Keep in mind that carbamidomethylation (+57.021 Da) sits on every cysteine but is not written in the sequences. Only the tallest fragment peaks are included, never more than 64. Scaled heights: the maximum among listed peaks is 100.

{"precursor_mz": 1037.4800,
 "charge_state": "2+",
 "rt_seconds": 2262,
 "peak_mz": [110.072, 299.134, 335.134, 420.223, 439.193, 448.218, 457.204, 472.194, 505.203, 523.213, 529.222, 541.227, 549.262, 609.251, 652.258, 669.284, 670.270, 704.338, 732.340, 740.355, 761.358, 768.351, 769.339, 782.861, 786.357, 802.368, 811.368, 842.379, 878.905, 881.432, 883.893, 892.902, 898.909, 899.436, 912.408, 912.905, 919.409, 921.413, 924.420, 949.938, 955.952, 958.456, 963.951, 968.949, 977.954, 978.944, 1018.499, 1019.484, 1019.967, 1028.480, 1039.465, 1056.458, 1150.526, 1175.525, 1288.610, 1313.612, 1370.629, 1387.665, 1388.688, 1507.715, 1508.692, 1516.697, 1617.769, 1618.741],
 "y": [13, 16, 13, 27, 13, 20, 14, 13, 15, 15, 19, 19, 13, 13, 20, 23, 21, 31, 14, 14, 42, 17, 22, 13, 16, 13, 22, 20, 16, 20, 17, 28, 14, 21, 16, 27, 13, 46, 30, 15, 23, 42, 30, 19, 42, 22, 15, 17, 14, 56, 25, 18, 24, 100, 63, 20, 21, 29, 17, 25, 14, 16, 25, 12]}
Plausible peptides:
  TGPSNTEVIHNYGHGGYGLT 90%
Modified residues: none; Monoisotopic mass: 2072.9552 Da; Share of listed intensity explained: 73%; Protein match: D-amino-acid oxidase (DAO, P14920); Residues: 298-317; Observed mass: 2072.945 Da; Order not shown by the fragments: T1-G2, P3-N5, H10-N11
Assigned peaks: 1175.525 (y11) | 1288.610 (y12) | 1028.480 (precursor-H2O 2+) | 921.413 (b18 2+) | 977.954 (b19 2+) | 761.358 (y8) | 958.456 (y18 2+) | 704.338 (y7) | 924.420 (y9) | 1387.665 (y13) | 892.902 (b17 2+) | 912.905 (b18-NH3 2+) | 1507.715 (b14) | 1617.769 (y15) | 669.284 (b7-H2O) | 811.368 (b16 2+) | 769.339 (b8-NH3) | 670.270 (b7-NH3) | 899.436 (b9) | 1370.629 (b13) | 1313.612 (b12) | 881.432 (b9-H2O) | 529.222 (internal-PSNTE) | 541.227 (b6-NH3) | 968.949 (b19-H2O 2+) | 768.351 (b8-H2O) | 883.893 (b17-H2O 2+) | 1019.484 (b10-NH3) | 786.357 (b8) | 299.134 (internal-PSN) | 1516.697 (y14) | 912.408 (b18-H2O 2+) | 949.938 (y18-NH3 2+) | 1018.499 (b10-H2O) | 457.204 (b5) | 802.368 (b16-H2O 2+) | 110.072 (immonium H) | 439.193 (b5-H2O) | 472.194 (internal-HNYG) | 549.262 (y6-H2O) | 335.134 (internal-NYG) | 782.861 (b15 2+)

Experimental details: The sample under study is from Homo sapiens. Tandem mass spectra were obtained by HCD.